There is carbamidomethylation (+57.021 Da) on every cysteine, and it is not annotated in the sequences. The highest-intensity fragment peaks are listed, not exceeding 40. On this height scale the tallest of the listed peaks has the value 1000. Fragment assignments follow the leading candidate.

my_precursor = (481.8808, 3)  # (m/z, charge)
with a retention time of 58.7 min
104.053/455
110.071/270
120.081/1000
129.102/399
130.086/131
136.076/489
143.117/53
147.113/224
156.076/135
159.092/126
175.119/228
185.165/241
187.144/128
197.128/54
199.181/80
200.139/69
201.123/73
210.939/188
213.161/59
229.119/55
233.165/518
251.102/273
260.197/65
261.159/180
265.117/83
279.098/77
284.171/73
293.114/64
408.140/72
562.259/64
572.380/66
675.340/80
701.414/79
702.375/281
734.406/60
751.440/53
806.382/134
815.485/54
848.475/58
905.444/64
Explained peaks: 104.053 (imm. M), 110.071 (imm. H), 129.102 (y(1)-H2O), 130.086 (y(1)-NH3), 136.076 (imm. Y), 147.113 (y(1)), 284.171 (y(2)), 408.140 (int DYE), 562.259 (y(4)), 675.340 (y(5)), 806.382 (y(6)), 905.444 (y(7))
Proposed sequence: MDYEVMLDYHK (confidence 99%)
Molecular formula: C64H94N14O20S2
Intensity explained: 36%
Neutral mass: 1442.621 Da

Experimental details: Proteolysis was carried out with trypsin. Instrument used: Q Exactive HF.